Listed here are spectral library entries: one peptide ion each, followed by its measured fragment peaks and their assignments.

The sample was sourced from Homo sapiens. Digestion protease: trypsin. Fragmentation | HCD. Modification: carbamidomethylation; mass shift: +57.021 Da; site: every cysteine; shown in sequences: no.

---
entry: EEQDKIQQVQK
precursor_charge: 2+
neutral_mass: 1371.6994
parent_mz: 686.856
Mz: [110.071, 129.102, 130.086, 147.113, 169.097, 175.119, 193.097, 195.076, 195.088, 199.181, 213.087, 218.150, 226.118, 227.175, 228.134, 231.097, 240.134, 241.082, 244.093, 244.129, 244.165, 257.161, 258.109, 258.144, 259.092, 275.171, 289.187, 315.129, 338.182, 339.166, 357.176, 369.140, 370.209, 374.239, 399.225, 401.213, 404.213, 425.240, 428.214, 442.266, 461.234, 470.259, 484.168, 485.273, 496.276, 502.297, 513.303, 541.299, 548.808, 549.302, 553.308, 574.319, 613.330, 623.321, 630.358, 669.344, 677.855, 721.399, 725.346, 743.353, 743.440, 871.414, 871.534, 986.561]
int: [19, 93, 37, 63, 15, 46, 16, 14, 14, 30, 17, 39, 16, 29, 14, 39, 38, 36, 31, 18, 53, 43, 14, 61, 19, 34, 88, 32, 19, 18, 37, 26, 14, 21, 14, 30, 21, 13, 65, 25, 100, 25, 13, 14, 13, 26, 17, 20, 16, 15, 19, 28, 29, 27, 23, 25, 22, 37, 32, 16, 28, 18, 21, 25]
annotation: [null, "y(1)-H2O", "y(1)-NH3", "y(1)", null, null, null, null, null, null, null, null, null, null, null, "a(2)", null, "b(2)-H2O", null, null, null, "y(2)-H2O", null, "y(2)-NH3", "b(2)", "y(2)", null, null, null, null, null, "b(3)-H2O", "int. IQQ", "y(3)", null, null, null, null, null, null, null, null, "b(4)-H2O", "y(4)-NH3", null, "y(4)", null, null, "y(9)-H2O++", "y(9)-NH3++", null, null, "y(5)-NH3", null, "y(5)", null, "prec-H2O++", null, "b(6)-H2O", "b(6)", "y(6)", "b(7)", "y(7)", "y(8)"]
Conf.: 0.99